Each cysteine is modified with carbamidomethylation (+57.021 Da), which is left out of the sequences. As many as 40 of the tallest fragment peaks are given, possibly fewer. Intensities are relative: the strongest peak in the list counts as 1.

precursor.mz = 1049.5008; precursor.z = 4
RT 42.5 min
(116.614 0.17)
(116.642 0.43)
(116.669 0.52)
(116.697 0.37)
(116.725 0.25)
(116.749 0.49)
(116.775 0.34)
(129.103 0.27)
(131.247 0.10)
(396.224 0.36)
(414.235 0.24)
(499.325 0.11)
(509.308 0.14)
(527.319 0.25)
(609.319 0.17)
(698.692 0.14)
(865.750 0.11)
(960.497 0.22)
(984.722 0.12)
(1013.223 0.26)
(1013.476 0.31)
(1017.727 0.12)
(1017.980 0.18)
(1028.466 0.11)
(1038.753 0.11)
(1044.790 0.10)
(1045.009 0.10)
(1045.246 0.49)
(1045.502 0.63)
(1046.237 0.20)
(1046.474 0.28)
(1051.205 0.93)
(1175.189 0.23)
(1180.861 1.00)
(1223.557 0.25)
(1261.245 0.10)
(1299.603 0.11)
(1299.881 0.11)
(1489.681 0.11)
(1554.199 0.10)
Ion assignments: y8+ 960.497, y10++ +EK 609.319, y29+++ 1180.861, y30+++ +K 1223.557, y31+++ +I 1261.245, b5+ 414.235, b6+ +I 527.319, b26++ 1489.681, b27++ +E 1554.199, y1-H2O+ 129.103, b5-H2O+ 396.224, b6-H2O+ 509.308, a6+ 499.325, precursor-NH3++++ 1045.246, precursor-NH3++++ M+1 1045.502
Match: GGLSVIKPPTDEQQQRPQEEEEEEEDEKPQCKGKDK
Certainty: 60%

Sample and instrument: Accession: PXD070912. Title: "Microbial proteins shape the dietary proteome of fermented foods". Sample conditions: material: tempeh; extract: SDS lysate, S-Trap tryptic peptides. Protein digestion was performed with trypsin. Instrument and fragmentation method: Orbitrap Exploris 480, HCD.